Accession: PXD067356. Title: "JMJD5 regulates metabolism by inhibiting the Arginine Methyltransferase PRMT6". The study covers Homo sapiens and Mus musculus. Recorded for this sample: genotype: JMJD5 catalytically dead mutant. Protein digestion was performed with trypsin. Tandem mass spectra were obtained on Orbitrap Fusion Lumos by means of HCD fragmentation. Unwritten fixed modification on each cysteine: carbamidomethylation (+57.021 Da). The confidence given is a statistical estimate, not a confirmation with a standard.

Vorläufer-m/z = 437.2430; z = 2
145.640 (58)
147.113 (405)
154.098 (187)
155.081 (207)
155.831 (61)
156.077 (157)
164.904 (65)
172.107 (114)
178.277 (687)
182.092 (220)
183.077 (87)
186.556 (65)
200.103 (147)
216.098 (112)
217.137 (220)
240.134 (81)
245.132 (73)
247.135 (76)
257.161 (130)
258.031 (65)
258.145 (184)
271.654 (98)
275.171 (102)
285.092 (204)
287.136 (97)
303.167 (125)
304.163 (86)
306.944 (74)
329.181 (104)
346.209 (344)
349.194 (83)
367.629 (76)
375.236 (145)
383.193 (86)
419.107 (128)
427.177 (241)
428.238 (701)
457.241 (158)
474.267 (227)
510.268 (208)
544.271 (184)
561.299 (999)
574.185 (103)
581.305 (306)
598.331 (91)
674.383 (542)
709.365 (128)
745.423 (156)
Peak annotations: 147.113 [y1]; 275.171 [y2]; 346.209 [y3]; 474.267 [y4]; 561.299 [y5]; 674.383 [y6]; 745.423 [y7]; 200.103 [b2]; 257.161 [y2-H2O]; 258.145 [y2-NH3]; 329.181 [y3-NH3]; 457.241 [y4-NH3]; 544.271 [y5-NH3]; 182.092 [b2-H2O]; 183.077 [b2-NH3]; 383.193 [b4-NH3]; 510.268 [b5-H2O]; 581.305 [b6-H2O]; 709.365 [b7-H2O]; 172.107 [a2]; 428.238 [prec-H2O++]; 216.098 [internal-SQ]; 287.136 [internal-SQA]
Peptide candidates: {"QALSQAQK": "very high, 99%"}
PTMs: none; Molecular formula: C36H64N12O13; Matched intensity: 62%; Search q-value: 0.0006